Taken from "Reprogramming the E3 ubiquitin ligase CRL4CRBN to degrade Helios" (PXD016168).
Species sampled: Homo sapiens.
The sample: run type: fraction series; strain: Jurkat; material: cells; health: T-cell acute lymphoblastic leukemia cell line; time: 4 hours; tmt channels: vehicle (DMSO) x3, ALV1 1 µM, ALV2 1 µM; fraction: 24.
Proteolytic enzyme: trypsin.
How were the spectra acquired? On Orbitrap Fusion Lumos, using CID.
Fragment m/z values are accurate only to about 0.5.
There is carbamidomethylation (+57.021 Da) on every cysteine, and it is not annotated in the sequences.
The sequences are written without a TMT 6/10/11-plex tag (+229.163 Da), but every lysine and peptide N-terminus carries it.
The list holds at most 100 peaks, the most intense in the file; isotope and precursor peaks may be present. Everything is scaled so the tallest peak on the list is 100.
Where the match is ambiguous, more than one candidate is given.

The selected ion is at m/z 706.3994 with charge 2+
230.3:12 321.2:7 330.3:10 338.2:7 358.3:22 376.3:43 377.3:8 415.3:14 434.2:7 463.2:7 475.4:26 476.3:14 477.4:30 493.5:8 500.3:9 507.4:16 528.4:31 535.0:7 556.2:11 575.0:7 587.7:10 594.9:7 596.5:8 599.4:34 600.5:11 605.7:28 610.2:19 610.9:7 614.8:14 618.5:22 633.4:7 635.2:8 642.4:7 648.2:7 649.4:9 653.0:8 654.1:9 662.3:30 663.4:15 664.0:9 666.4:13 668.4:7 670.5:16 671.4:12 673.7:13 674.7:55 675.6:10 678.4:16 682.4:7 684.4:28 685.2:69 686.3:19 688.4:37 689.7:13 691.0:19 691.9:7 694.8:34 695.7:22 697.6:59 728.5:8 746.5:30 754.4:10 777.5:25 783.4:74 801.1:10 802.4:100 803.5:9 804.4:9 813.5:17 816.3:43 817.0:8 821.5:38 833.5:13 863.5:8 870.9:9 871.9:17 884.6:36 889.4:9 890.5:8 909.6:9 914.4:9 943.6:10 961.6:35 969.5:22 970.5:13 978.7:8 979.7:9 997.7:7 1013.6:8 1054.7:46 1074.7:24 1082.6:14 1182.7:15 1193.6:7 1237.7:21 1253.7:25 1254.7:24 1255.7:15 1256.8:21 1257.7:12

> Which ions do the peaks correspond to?
338.2 (y2 +YR) | 666.4 (y5 +SQI) | 813.5 (y6 +F) | 884.6 (y7 +A) | 997.7 (y8 +L) | 1054.7 (y9 +G) | 358.3 (b1 +Q) | 415.3 (b2 +G) | 528.4 (b3 +L) | 599.4 (b4 +A) | 746.5 (b5 +F) | 833.5 (b6 +S) | 961.6 (b7 +Q) | 1074.7 (b8 +I) | 1237.7 (b9 +Y) | 321.2 (y2-NH3) | 649.4 (y5-NH3) | 728.5 (b5-H2O) | 943.6 (b7-H2O) | 330.3 (a1) | 500.3 (a3) | 697.6 (precursor-H2O++) | 600.5 (b4 13C)

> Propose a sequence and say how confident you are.
QGLAFSQIYR (99%)

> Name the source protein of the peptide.
Nuclear receptor coactivator 2 (NCOA2, Q15596), residues 329 to 338.

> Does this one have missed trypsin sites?
None present.